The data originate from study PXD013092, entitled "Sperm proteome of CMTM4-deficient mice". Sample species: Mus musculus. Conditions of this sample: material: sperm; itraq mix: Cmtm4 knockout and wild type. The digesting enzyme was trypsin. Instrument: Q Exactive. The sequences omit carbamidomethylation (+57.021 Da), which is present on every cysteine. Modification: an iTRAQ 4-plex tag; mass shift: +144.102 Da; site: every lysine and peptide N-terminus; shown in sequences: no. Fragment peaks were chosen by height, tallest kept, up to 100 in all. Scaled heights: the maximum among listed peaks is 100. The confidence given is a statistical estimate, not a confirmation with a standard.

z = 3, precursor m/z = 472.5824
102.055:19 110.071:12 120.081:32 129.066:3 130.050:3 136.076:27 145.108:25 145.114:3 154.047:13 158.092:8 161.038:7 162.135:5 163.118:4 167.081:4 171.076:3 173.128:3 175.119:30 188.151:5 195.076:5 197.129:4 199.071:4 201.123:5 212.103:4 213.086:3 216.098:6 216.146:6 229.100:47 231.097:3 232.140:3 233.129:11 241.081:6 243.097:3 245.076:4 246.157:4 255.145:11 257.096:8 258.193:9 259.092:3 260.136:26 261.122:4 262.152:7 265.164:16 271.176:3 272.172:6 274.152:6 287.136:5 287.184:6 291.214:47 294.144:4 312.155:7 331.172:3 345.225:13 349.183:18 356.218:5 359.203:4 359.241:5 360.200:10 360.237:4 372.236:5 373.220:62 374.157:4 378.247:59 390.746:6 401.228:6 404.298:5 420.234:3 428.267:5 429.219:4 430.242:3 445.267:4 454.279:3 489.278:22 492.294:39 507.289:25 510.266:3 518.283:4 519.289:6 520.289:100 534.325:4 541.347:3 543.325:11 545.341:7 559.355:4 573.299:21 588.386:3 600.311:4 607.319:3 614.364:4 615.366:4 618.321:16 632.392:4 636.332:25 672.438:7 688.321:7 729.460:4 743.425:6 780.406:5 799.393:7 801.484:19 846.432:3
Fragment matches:
| m/z | ion |
|---|---|
| 291.21 | y1 |
| 378.25 | y2 |
| 507.29 | y3 |
| 636.33 | y4 |
| 799.39 | y5 |
| 260.14 | b1 |
| 373.22 | b2 |
| 520.29 | b3 |
| 780.41 | b5 |
| 360.24 | y2-H2O |
| 489.28 | y3-H2O |
| 618.32 | y4-H2O |
| 232.14 | a1 |
| 345.23 | a2 |
| 492.29 | a3 |
| 231.10 | int EE-CO |
| 233.13 | int PY-CO |
| 241.08 | int EE-H2O |
| 259.09 | int EE |
| 261.12 | int PY |
| 102.06 | E immonium |
| 120.08 | F immonium |
| 136.08 | Y immonium |
| 145.11 | whole tag |
Potential peptides:
#1 DLFPYEESK, probability 99%
Mods: only the fixed ones
Formula: C60[13C]6H98N12[15N]2O20
Error: +2.1 ppm
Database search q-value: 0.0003
Precursor neutral mass: 1414.725 Da
Residues whose order the peaks leave open: none